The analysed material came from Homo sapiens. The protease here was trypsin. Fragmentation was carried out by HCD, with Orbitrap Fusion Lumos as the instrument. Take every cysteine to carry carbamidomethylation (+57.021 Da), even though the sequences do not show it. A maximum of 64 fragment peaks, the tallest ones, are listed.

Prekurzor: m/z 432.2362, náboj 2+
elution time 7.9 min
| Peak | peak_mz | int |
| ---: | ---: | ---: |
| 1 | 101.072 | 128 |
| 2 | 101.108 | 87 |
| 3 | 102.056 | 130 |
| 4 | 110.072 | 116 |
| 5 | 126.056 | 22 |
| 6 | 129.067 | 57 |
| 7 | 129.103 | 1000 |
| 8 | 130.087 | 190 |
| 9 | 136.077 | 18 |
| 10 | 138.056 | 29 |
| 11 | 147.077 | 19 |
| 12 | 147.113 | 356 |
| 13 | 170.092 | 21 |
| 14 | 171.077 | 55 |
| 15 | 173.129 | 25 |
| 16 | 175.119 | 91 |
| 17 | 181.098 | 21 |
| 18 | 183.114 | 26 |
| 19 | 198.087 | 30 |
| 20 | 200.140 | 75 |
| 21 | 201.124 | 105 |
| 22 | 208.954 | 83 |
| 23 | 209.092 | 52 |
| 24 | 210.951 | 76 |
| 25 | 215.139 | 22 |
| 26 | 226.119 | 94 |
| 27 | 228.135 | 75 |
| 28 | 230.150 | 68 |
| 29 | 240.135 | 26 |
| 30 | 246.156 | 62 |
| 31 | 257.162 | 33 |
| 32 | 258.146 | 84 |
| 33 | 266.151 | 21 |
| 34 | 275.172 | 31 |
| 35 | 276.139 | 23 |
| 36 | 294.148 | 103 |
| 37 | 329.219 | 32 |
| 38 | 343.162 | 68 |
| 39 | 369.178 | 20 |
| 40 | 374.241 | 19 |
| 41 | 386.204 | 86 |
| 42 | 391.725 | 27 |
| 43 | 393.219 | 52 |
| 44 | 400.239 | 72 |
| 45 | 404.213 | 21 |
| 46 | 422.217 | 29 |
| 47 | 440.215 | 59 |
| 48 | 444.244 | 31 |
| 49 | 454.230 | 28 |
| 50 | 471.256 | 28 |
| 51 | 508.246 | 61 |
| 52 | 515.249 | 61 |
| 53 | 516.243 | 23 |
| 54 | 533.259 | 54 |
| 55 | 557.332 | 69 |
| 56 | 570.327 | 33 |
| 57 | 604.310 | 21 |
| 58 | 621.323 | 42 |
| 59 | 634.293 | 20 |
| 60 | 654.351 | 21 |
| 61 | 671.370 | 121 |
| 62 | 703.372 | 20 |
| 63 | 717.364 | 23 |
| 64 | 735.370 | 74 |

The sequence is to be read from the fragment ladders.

Precursor: m/z 432.2362; charge: 2+; neutral mass: 862.458 Da.

Take water plus a proton (19.018) as the start and read the y series from the C-terminus:
y1 147.113: +128.095 = K
y2 294.148: +147.035 = M(+15.99)
y3 393.219: +99.071 = V
y4 508.246: +115.027 = D
y5 621.323: +113.077 = L/I
y6 735.370: +114.047 = N
Spacing between the final y ion and MH+: 128.10 = K

b ions: N-terminus first, starting mass one proton (1.007):
b 471.256: +470.249 = unidentified residues
b 570.327: +99.071 = V
b 717.364: +147.037 = M(+15.99)
From the end of the b ladder to the whole peptide (MH+, less water): 128.09 = K

The peptide KNLDVM(ox)K is the match, with a theoretical mass of 862.458 Da. The steps do not tell L from I, so the letters chosen there are not shown by the ladders.

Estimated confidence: 0.99
Ions assigned:
| m/z | ion |
|---|---|
| 147.113 | y1 |
| 294.148 | y2 |
| 393.219 | y3 |
| 508.246 | y4 |
| 621.323 | y5 |
| 735.370 | y6 |
| 471.256 | b4 |
| 570.327 | b5 |
| 717.364 | b6 |
| 129.103 | y1-18 |
| 130.087 | y1-17 |
| 230.150 | y2-64 |
| 276.139 | y2-18 |
| 329.219 | y3-64 |
| 444.244 | y4-64 |
| 557.332 | y5-64 |
| 604.310 | y5-17 |
| 671.370 | y6-64 |
| 226.119 | b2-17 |
| 454.230 | b4-17 |
| 101.108 | a1 |
| 400.239 | precursor-64^2 |
| 343.162 | internal-NLD |